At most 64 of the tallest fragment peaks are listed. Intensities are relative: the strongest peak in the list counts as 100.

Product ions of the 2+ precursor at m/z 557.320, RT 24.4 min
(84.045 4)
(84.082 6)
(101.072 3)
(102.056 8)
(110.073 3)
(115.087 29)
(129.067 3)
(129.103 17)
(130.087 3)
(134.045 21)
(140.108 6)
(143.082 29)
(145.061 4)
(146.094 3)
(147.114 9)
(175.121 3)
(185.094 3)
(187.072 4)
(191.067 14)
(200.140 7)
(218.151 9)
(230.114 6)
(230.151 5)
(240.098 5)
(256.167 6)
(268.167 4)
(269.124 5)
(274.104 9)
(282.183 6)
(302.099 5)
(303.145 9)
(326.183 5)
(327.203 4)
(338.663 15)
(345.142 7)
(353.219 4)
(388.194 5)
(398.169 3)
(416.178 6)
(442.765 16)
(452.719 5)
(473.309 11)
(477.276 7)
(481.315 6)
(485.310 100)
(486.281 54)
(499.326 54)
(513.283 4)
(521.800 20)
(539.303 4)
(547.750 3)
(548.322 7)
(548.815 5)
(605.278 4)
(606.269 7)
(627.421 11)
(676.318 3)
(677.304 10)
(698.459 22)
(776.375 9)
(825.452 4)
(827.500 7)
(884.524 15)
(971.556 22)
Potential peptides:
#1 AASGEAKPK[Propionyl]AK: probable, 85%
Molecular formula: C48H84N14O16 | Calculated monoisotopic mass: 1112.6190 Da | Bond coverage: 9 of 10 | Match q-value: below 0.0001 | Observed mass: 1112.625 Da
Peaks accounted for:
(84.045 4) [imm. E-H2O]
(84.082 6) [imm. K-NH3]
(101.072 3) [none]
(102.056 8) [imm. E]
(110.073 3) [none]
(115.087 29) [a2]
(129.067 3) [none]
(129.103 17) [y1-H2O]
(130.087 3) [y1-NH3]
(134.045 21) [none]
(140.108 6) [none]
(143.082 29) [b2]
(145.061 4) [int. SG]
(146.094 3) [none]
(147.114 9) [y1]
(175.121 3) [none]
(185.094 3) [none]
(187.072 4) [int. GE]
(191.067 14) [none]
(200.140 7) [y2-H2O]
(218.151 9) [y2]
(230.114 6) [b3]
(230.151 5) [none]
(240.098 5) [none]
(256.167 6) [int. K[Propionyl]A]
(268.167 4) [none]
(269.124 5) [b4-H2O]
(274.104 9) [int. SGE]
(282.183 6) [int. PK[Propionyl]]
(302.099 5) [none]
(303.145 9) [none]
(326.183 5) [none]
(327.203 4) [none]
(338.663 15) [none]
(345.142 7) [int. ASGE]
(353.219 4) [int. PK[Propionyl]A]
(388.194 5) [none]
(398.169 3) [b5-H2O]
(416.178 6) [b5]
(442.765 16) [y8^2+]
(452.719 5) [none]
(473.309 11) [none]
(477.276 7) [y9-H2O^2+]
(481.315 6) [y4-H2O]
(485.310 100) [none]
(486.281 54) [y9^2+]
(499.326 54) [y4]
(513.283 4) [y10-NH3^2+]
(521.800 20) [y10^2+]
(539.303 4) [none]
(547.750 3) [none]
(548.322 7) [none]
(548.815 5) [none]
(605.278 4) [none]
(606.269 7) [none]
(627.421 11) [y5]
(676.318 3) [none]
(677.304 10) [none]
(698.459 22) [y6]
(776.375 9) [none]
(825.452 4) [none]
(827.500 7) [y7]
(884.524 15) [y8]
(971.556 22) [y9]

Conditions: The specimen is from Homo sapiens. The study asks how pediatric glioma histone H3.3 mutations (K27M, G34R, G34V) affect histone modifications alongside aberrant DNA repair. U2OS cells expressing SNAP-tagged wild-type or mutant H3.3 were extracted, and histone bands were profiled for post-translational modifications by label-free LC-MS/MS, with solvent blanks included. Experimental condition: strain: U2OS; material: cells (histone gel bands from total extract). Digestion protease: trypsin. Precursors were fragmented using HCD; instrument: Q Exactive HF.